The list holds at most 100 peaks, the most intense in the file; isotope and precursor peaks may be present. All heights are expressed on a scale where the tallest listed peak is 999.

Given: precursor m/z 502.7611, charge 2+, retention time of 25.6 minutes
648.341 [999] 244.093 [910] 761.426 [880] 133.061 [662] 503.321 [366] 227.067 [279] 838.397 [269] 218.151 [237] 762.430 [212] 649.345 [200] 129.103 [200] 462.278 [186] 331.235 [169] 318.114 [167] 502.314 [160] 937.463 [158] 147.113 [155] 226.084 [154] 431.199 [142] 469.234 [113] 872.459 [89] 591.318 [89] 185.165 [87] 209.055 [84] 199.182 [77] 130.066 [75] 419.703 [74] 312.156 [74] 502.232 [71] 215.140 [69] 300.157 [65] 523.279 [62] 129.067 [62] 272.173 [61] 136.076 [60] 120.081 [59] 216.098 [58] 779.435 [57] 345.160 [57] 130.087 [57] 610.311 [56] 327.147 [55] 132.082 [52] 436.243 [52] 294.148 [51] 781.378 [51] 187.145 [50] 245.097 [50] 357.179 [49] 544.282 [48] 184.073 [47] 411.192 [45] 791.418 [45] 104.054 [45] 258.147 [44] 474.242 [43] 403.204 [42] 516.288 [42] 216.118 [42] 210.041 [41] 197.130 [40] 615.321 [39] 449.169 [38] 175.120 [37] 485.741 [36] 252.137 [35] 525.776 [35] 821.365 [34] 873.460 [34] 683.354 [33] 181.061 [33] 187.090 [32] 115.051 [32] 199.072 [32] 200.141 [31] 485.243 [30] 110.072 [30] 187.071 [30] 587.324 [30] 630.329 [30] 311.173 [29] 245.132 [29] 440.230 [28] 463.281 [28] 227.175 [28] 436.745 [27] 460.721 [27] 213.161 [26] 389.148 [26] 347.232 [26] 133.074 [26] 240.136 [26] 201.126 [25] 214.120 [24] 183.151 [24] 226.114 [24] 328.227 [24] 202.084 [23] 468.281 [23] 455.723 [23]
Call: DQLGEMLAK (prob. 99%)
Formula: C42H73N11O15S
Calculated mass: 1003.5008 Da
Share of listed intensity explained: 56%
Protein: Protein translocase subunit SecD (secD, Q72B20)
Position in protein: 110-118
Measured neutral mass: 1003.508 Da
Stretches of unproven order: D1-Q2
Explained peaks: 147.11: y1, 218.15: y2, 331.24: y3, 462.28: y4, 591.32: y5, 648.34: y6, 761.43: y7, 244.09: b2, 357.18: b3, 129.10: y1-H2O, 130.09: y1-NH3, 200.14: y2-H2O, 201.13: y2-NH3, 630.33: y6-H2O, 872.46: y8-NH3, 436.24: y8-H2O^2, 226.08: b2-H2O, 227.07: b2-NH3, 216.10: a2, 187.07: int. GE, 245.13: int. ML, 300.16: int. LGE, 318.11: int. GEM, 431.20: int. LGEM, 104.05: immonium M, 245.10: b2 M+1, 436.75: y8-H2O^2 M+1, 463.28: y4 M+1, 649.35: y6 M+1, 762.43: y7 M+1, 873.46: y8-NH3 M+1

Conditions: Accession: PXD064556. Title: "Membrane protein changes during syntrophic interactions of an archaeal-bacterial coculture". Organisms in this study: Nitratidesulfovibrio vulgaris str. Hildenborough and Methanococcus maripaludis S2. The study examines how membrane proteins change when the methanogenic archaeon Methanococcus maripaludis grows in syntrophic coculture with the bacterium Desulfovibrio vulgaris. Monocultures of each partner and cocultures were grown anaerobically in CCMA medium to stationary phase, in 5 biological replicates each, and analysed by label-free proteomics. Protease: trypsin. Instrument: Orbitrap Exploris 480, HCD.